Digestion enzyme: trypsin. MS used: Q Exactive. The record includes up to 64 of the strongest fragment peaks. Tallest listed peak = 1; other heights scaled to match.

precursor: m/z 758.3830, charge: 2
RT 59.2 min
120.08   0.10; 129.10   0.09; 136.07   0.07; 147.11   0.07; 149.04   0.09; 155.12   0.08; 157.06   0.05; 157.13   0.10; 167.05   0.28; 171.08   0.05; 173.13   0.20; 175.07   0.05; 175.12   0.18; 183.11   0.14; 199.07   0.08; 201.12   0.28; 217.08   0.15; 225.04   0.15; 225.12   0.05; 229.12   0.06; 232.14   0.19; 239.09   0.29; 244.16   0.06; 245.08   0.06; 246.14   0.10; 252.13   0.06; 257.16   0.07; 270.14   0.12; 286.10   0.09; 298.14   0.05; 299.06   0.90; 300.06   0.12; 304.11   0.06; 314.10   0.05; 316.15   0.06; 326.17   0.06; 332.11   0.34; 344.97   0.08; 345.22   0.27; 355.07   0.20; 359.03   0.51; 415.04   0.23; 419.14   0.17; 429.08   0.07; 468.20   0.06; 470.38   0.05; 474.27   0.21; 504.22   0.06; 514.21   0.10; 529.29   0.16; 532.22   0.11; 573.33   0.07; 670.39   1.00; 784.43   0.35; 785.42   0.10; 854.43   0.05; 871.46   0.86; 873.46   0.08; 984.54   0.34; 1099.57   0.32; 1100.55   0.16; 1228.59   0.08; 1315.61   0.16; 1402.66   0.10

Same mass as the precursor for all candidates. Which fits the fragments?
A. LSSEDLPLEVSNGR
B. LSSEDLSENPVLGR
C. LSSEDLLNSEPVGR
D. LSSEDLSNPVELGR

Choice D (LSSEDLSNPVELGR). Ion types: b and y; matched: 8 for A, 10 for B, 8 for C and 13 for D.

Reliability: 99%
Matched peaks: 157.06 [int. SS-H2O]; 173.13 [a2]; 175.07 [int. SS]; 175.12 [y1]; 183.11 [b2-H2O]; 199.07 [int. SE-H2O]; 201.12 [b2]; 217.08 [int. SE]; 229.12 [int. DL]; 232.14 [y2]; 245.08 [int. ED]; 270.14 [b3-H2O]; 286.10 [int. SSE-H2O]; 298.14 [int. DLS-H2O]; 304.11 [int. SSE]; 314.10 [int. SED-H2O]; 316.15 [int. DLS]; 326.17 [int. PVE]; 332.11 [int. SED]; 345.22 [y3]; 419.14 [int. SSED]; 474.27 [y4]; 514.21 [b5-H2O]; 532.22 [b5]; 573.33 [y5]; 670.39 [y6]; 784.43 [y7]; 854.43 [y8-NH3]; 871.46 [y8]; 984.54 [y9]; 1099.57 [y10]; 1402.66 [y13]